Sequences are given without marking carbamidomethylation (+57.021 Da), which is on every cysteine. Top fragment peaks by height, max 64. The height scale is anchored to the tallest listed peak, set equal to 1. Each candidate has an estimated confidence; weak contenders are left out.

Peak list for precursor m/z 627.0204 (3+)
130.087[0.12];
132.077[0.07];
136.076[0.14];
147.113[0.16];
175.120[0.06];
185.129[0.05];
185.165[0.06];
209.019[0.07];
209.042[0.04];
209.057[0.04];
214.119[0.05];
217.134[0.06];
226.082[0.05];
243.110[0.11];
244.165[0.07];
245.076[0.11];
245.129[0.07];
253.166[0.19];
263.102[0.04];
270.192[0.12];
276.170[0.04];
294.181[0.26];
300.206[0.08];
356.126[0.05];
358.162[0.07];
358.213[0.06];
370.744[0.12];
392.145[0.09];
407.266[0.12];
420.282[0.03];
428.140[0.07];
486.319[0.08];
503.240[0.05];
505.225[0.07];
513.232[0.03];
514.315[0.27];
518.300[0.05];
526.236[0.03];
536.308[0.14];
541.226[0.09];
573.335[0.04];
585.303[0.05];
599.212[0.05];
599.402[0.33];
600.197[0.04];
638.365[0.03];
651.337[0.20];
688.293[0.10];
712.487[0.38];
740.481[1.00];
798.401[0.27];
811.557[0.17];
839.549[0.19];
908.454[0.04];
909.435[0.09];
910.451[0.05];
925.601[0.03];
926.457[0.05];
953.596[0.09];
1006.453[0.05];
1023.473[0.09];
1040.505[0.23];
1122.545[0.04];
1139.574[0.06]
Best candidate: LRPFILVNQFDELFK [0.99]
Precursor mass error: -0.5 ppm
Matched intensity: 75%
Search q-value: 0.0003
Measured neutral mass: 1878.039 Da
Assigned peaks: b_6 = 740.481; a_6 = 712.487; y_6 = 798.401; b_4 = 514.315; y_2 = 294.181; y_8 = 1040.505; y_5 = 651.337; b_2-17 = 253.166; b_7 = 839.549; a_7 = 811.557; y_1 = 147.113; y_4 = 536.308; y_3 = 407.266; y_1-17 = 130.087; b_2 = 270.192; b_6^2 = 370.744; int. DE = 245.076; int. NQ = 243.110; y_7-17 = 909.435; int. FDE = 392.145; y_8-17 = 1023.473; b_8 = 953.596; a_4 = 486.319; int. PF = 245.129; int. DEL = 358.162; int. PFI = 358.213; int. PF-28 = 217.134; b_3-18^2 = 175.120; y_9 = 1139.574; y_7 = 926.457; y_4-18 = 518.300; int. VN = 214.119; y_9-17 = 1122.545; int. FD = 263.102; y_2-18 = 276.170; y_7-18 = 908.454; a_8 = 925.601; b_7^2 = 420.282

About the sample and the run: The sample is from Trichuris suis. Peptides were generated by digestion with trypsin. Instrument used: Q Exactive.